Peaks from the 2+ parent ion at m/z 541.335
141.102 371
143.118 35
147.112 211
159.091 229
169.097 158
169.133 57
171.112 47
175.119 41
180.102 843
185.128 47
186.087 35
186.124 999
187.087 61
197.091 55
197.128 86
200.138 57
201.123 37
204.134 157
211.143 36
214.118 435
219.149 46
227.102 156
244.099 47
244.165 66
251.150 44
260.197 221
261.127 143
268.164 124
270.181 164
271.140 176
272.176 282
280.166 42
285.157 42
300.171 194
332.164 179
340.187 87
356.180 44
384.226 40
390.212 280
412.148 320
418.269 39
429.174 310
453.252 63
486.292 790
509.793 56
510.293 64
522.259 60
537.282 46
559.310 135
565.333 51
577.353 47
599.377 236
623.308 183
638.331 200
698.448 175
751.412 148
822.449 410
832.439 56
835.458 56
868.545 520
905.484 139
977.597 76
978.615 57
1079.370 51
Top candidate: NVGLVLPELK
Chance of being right: 99%
Modifications: none; Calculated mass: 1080.6543 Da; Explained intensity: 39%; Neutral mass: 1080.655 Da
Annotated peaks: 147.11 -> y1+, 260.20 -> y2+, 486.29 -> y4+, 599.38 -> y5+, 698.45 -> y6+, 868.55 -> y8+, 214.12 -> b2+, 271.14 -> b3+, 384.23 -> b4+, 197.09 -> b2-NH3+, 186.12 -> a2+, 270.18 -> int. VGL, 340.19 -> int. LPE

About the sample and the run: Sample details: organism: Bdellovibrio bacteriovorus; material: cells; extract: whole cell extract; method: Q Exactive, HCD, 120 min gradient. The digesting enzyme was trypsin. Precursors were fragmented using HCD.